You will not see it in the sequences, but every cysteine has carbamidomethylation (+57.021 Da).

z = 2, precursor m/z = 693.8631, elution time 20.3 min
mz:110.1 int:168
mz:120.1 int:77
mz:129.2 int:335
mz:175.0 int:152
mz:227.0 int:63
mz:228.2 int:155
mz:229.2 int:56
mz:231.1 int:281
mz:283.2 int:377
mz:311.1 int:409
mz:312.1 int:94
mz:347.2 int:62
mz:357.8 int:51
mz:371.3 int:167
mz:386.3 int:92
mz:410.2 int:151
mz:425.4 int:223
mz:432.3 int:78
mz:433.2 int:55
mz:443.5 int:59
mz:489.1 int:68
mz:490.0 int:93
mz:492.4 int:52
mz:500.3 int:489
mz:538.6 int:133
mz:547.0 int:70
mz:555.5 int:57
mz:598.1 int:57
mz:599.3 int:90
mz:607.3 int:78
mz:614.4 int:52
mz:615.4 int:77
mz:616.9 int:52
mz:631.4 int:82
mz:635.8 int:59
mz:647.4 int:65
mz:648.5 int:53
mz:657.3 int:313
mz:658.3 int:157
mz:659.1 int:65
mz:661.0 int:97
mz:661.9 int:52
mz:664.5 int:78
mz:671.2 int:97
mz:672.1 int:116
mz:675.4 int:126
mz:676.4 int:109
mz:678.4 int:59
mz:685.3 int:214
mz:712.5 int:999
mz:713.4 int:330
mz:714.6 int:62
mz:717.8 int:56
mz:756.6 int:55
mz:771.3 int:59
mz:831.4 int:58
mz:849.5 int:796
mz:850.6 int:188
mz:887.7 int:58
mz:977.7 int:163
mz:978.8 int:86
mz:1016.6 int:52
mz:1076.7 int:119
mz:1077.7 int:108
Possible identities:
  FYVKHPDEPVR (0.99)
Theoretical neutral mass: 1385.7092 Da; Error: +1.8 ppm; Explained intensity: 59%; Bond coverage: 8 of 10; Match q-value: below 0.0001; Protein match: Uncharacterized protein (TGME49_227000, S8F125); Location: 814-824; Taxon: Toxoplasma gondii; Neutral mass: 1385.712 Da; Residues whose order the peaks leave open: F1-Y2, P9-V10
What each peak is:
mz:110.1 int:168 (imm. H)
mz:120.1 int:77 (?)
mz:129.2 int:335 (?)
mz:175.0 int:152 (y1)
mz:227.0 int:63 (?)
mz:228.2 int:155 (?)
mz:229.2 int:56 (?)
mz:231.1 int:281 (?)
mz:283.2 int:377 (a2)
mz:311.1 int:409 (b2)
mz:312.1 int:94 (?)
mz:347.2 int:62 (?)
mz:357.8 int:51 (?)
mz:371.3 int:167 (y3)
mz:386.3 int:92 (?)
mz:410.2 int:151 (b3)
mz:425.4 int:223 (y7++)
mz:432.3 int:78 (?)
mz:433.2 int:55 (?)
mz:443.5 int:59 (?)
mz:489.1 int:68 (?)
mz:490.0 int:93 (?)
mz:492.4 int:52 (?)
mz:500.3 int:489 (y4)
mz:538.6 int:133 (?)
mz:547.0 int:70 (?)
mz:555.5 int:57 (?)
mz:598.1 int:57 (?)
mz:599.3 int:90 (?)
mz:607.3 int:78 (?)
mz:614.4 int:52 (?)
mz:615.4 int:77 (y5)
mz:616.9 int:52 (?)
mz:631.4 int:82 (?)
mz:635.8 int:59 (?)
mz:647.4 int:65 (a5)
mz:648.5 int:53 (?)
mz:657.3 int:313 (b5-H2O)
mz:658.3 int:157 (?)
mz:659.1 int:65 (?)
mz:661.0 int:97 (?)
mz:661.9 int:52 (?)
mz:664.5 int:78 (?)
mz:671.2 int:97 (?)
mz:672.1 int:116 (?)
mz:675.4 int:126 (b5)
mz:676.4 int:109 (?)
mz:678.4 int:59 (?)
mz:685.3 int:214 (?)
mz:712.5 int:999 (y6)
mz:713.4 int:330 (y6 isotope)
mz:714.6 int:62 (?)
mz:717.8 int:56 (?)
mz:756.6 int:55 (?)
mz:771.3 int:59 (?)
mz:831.4 int:58 (y7-H2O)
mz:849.5 int:796 (y7)
mz:850.6 int:188 (y7 isotope)
mz:887.7 int:58 (?)
mz:977.7 int:163 (y8)
mz:978.8 int:86 (y8 isotope)
mz:1016.6 int:52 (b8)
mz:1076.7 int:119 (y9)
mz:1077.7 int:108 (?)

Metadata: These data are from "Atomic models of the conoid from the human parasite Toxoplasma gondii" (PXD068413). The sample comes from Toxoplasma gondii. Digestion of the proteins employed trypsin. Recorded on Orbitrap Eclipse. Fragment m/z values are accurate only to about 0.5.